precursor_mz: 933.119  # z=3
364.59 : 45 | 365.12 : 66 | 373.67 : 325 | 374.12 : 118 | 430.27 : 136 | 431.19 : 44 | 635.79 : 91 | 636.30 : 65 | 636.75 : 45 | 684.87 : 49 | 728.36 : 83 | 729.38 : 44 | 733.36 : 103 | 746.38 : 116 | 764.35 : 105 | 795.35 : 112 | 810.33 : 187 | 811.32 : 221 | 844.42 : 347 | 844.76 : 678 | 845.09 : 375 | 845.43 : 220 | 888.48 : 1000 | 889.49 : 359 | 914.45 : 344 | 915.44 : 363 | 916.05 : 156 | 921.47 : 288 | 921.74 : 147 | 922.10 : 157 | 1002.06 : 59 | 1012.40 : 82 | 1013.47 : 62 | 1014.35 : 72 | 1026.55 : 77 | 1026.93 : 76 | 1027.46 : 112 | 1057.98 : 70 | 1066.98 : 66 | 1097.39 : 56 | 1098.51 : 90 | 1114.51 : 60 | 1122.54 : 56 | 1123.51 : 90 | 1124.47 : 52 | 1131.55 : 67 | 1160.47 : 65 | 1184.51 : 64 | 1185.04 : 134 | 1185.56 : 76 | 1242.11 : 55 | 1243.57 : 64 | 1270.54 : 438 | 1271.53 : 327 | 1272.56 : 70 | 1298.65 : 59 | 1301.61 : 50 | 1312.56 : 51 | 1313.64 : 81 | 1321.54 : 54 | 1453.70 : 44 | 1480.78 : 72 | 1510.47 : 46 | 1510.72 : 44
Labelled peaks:
| m/z | ion |
|---|---|
| 373.67 | y6++ |
| 430.27 | y3+ |
| 635.79 | b10++ |
| 728.36 | y6-H2O+ |
| 746.38 | y6+ |
| 764.35 | y13++ |
| 795.35 | b6+ |
| 844.76 | y21+++ |
| 914.45 | y8-H2O+ |
| 915.44 | y8-NH3+ |
| 1002.06 | y17++ |
| 1026.55 | b17++ |
| 1114.51 | y10-NH3+ |
| 1123.51 | b9+ |
| 1124.47 | b9+ iso1 |
| 1131.55 | y10+ |
| 1184.51 | b20++ |
| 1270.54 | b10+ |
| 1271.53 | b10+ iso1 |
| 1480.78 | b12+ |
| 1510.72 | y13-NH3+ |
Candidate peptides: {"HENREENTLFPIWQAADNSDRVR": "90%"}
PTMs: none | Formula: C119H181N39O40 | Theoretical neutral mass: 2796.3328 Da | Explained intensity: 40% | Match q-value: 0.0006 | Precursor neutral mass: 2796.335 Da

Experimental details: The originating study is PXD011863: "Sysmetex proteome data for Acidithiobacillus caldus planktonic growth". Taxon: Acidithiobacillus caldus. Experimental condition: material: planktonic cells. Digestion was done with trypsin. Recorded on LTQ Orbitrap Elite. Fragment masses are of low resolution, good to about 0.5 m/z.